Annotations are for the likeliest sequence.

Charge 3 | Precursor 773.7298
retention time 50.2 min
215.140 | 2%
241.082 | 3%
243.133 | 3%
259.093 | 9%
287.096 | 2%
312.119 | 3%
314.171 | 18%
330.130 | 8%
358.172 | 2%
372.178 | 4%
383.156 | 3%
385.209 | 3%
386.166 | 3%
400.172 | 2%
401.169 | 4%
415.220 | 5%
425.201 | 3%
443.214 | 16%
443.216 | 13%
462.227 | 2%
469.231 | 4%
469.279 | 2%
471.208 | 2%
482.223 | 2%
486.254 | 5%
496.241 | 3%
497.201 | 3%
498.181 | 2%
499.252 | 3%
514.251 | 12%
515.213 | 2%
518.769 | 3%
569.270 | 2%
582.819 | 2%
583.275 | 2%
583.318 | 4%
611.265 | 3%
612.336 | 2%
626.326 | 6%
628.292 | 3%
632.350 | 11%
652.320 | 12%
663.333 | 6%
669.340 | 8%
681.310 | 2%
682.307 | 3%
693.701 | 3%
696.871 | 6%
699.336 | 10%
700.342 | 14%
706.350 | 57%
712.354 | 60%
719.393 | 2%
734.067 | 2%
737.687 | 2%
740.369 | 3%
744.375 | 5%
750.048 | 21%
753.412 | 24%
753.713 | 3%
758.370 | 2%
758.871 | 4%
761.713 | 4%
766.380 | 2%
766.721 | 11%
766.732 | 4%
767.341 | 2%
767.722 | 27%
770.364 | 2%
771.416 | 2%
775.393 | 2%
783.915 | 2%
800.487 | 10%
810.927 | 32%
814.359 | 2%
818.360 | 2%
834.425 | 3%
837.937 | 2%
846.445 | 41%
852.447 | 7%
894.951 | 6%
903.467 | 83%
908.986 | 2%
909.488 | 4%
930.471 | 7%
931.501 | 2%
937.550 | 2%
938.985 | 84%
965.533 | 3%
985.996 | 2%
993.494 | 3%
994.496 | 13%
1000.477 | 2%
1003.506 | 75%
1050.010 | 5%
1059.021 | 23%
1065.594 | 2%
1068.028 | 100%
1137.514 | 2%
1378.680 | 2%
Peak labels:
mz,ion
652.320,y4
767.341,y5 +D
462.227,y6(2+) +R
518.769,y7(2+) +I
582.819,y8(2+) +K
632.350,y9(2+) +V
696.871,y10(2+) +E
753.412,y11(2+) +L
810.927,y12(2+) +D
846.445,y13(2+) +A
903.467,y14(2+) +N
938.985,y15(2+) +A
1003.506,y16(2+) +E
669.340,y16(3+)
1068.028,y17(2+) +E
712.354,y17(3+)
750.048,y18(3+) +L
314.171,b3 +ALE
443.214,b4 +E
514.251,b5 +A
628.292,b6 +N
699.336,b7 +A
814.359,b8 +D
834.425,b15(2+)
837.937,y13-17(2+)
894.951,y14-17(2+)
930.471,y15-17(2+)
994.496,y16-18(2+)
1059.021,y17-18(2+)
425.201,b4-18
496.241,b5-18
611.265,b6-17
682.307,b7-17
415.220,a4
486.254,a5
767.722,parent-18(3+)
215.140,LE-28 internal
241.082,EE-18 internal
243.133,LE internal
259.093,EE internal
312.119,EEA-18 internal
330.130,EEA internal
372.178,LEE internal
386.166,EANA internal
Match: ALEEANADLEVKIRDWYQR (99%)
Share of listed intensity explained: 76% | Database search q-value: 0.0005 | Neutral mass: 2318.168 Da | Order taken from the database: W16-R19

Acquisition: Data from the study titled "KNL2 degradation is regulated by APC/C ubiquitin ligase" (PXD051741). Sample from Arabidopsis thaliana. Proteins were subjected to digestion with trypsin. What were the spectra measured on? maXis.